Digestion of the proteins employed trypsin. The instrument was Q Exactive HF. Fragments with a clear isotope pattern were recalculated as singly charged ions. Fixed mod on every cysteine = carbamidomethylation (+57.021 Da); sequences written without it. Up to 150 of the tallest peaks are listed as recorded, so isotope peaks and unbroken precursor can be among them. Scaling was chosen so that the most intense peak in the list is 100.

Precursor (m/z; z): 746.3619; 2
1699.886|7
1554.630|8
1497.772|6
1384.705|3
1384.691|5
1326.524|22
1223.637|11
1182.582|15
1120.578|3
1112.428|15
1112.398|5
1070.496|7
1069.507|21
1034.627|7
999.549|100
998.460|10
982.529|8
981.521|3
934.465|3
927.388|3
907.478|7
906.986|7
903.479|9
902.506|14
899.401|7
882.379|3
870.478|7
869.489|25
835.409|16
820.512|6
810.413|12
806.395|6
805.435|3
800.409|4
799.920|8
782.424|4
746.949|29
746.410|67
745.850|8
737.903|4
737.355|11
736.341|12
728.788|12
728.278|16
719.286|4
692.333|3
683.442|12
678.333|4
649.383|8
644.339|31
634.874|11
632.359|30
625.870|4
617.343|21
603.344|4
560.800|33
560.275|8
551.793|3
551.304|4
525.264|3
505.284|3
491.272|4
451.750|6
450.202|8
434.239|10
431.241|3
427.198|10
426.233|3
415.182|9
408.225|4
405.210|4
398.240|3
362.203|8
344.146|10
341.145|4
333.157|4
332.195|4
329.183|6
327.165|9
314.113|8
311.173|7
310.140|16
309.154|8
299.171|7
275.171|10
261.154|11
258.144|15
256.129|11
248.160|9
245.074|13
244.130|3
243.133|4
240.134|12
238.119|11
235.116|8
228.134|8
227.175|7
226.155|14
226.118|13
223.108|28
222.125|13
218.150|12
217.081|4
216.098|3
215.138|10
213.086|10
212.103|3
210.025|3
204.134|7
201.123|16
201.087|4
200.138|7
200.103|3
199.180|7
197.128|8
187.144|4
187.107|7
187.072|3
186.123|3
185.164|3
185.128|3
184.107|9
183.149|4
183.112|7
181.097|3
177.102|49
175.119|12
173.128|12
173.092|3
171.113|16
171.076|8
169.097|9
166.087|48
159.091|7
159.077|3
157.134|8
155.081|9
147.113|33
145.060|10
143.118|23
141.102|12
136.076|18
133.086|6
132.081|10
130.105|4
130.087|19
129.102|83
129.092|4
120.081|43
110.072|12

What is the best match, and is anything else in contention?
AVQGENHVYALSGF
P(correct): 99%

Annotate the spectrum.
immonium H at 110.072, immonium F at 120.081, immonium Y at 136.076, a2 at 143.118, y1 at 166.087, b2 at 171.113, y2 at 223.108, internal-LSG-H2O at 240.134, internal-LSG at 258.144, b3 at 299.171, y3 at 310.140, internal-ALSG at 329.183, y4-H2O at 405.210, b7 at 736.341, parent-H2O^2 at 737.355, b8 at 835.409, b9 at 998.460, b10 at 1069.507, b11 at 1182.582

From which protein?
40S ribosomal protein S21 (BJF96_g9534, A0A2J8BQT4), residues 45 to 58.

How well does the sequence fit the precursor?
The m/z should be 746.3650 in theory, so the error is -4.1 ppm.

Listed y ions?
y1, y2 and y3.